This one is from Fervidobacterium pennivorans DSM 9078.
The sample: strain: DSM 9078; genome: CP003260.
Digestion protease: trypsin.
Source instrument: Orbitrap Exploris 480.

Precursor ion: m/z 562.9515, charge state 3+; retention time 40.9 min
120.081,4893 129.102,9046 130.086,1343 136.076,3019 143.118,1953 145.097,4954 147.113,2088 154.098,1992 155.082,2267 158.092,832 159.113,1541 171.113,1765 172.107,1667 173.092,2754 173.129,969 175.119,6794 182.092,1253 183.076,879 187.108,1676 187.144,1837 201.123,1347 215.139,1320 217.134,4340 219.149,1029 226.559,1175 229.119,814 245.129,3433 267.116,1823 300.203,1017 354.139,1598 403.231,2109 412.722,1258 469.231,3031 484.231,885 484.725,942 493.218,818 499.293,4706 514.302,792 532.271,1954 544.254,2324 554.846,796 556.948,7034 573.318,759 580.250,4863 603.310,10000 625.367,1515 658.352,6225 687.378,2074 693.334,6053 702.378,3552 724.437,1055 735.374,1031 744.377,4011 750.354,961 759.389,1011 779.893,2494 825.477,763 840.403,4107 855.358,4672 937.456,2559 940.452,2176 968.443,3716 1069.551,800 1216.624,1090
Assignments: 175.119 -> y1 +R, 403.231 -> y3 +VE, 532.271 -> y4 +Q(deam), 603.310 -> y5 +A, 702.378 -> y6 +V, 658.352 -> y11^2+, 744.377 -> y13^2+ +GD, 779.893 -> y14^2+ +A, 158.092 -> y1-NH3, 735.374 -> y13-H2O^2+, 182.092 -> b2-H2O, 183.076 -> b2-NH3, 354.139 -> b4-H2O, 855.358 -> b8-NH3, 968.443 -> b9-NH3, 484.231 -> b9-H2O^2+, 484.725 -> b9-NH3^2+, 172.107 -> a2, 556.948 -> precursor-H2O^3+
Matches:
1. QAGDTRENLVAQ(deam)VER [99%]
Mods: deamidation on Q12 | Chemical formula: C68H115N23O27 | Theoretical neutral mass: 1685.8333 Da | Precursor error: -0.4 ppm | Explained intensity: 38% | Bond coverage: 8 of 14 | Neutral mass: 1685.833 Da | Order not fixed by the main ion series: G3-D4, T5-L9, V13-E14